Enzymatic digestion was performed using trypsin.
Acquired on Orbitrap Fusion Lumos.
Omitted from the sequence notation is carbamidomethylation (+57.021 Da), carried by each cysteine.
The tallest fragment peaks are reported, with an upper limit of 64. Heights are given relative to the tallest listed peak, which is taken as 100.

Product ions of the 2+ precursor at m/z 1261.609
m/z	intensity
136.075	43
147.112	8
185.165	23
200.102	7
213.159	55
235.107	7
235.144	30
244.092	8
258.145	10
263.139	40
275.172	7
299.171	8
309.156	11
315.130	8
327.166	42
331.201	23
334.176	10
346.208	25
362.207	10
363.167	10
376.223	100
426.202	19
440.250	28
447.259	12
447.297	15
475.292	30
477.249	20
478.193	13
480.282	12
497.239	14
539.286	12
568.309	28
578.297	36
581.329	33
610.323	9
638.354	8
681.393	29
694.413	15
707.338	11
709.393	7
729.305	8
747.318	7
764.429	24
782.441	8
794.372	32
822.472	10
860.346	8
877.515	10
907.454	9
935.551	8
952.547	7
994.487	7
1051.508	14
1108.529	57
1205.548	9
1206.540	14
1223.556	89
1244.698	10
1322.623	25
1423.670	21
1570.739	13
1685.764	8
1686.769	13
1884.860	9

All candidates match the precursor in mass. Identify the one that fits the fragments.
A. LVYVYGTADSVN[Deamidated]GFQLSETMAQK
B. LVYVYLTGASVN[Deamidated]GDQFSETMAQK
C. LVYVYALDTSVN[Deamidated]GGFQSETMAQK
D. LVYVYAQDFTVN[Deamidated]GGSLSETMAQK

LVYVYAQDFTVN[Deamidated]GGSLSETMAQK, labeled D.

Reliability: confident
What each peak is: b3 (376.223) | y12 (1223.556) | y11 (1108.529) | b2 (213.159) | immonium Y (136.075) | internal VY (263.139) | y5 (578.297) | y7 (794.372) | b4 (475.292) | internal VY-CO (235.144) | a6 (681.393) | y3 (346.208) | y13 (1322.623) | a2 (185.165) | y14 (1423.670) | y4 (477.249) | internal YVY (426.202) | a4 (447.297) | y10 (1051.508) | internal YVYA (497.239) | y12-NH3 (1206.540) | y15 (1570.739) | y16 M+1 (1686.769) | internal YAQD (478.193) | y6 (707.338) | internal VYA (334.176) | internal VYV (362.207) | internal YAQ (363.167) | y2-NH3 (258.145) | y8 (907.454) | y18 (1884.860) | y12-H2O (1205.548) | b5 (638.354) | y16 (1685.764) | internal AQD (315.130) | internal QD (244.092) | y1 (147.112) | internal YA (235.107) | b6 (709.393) | internal AQ (200.102) | y2 (275.172) | y9 (994.487)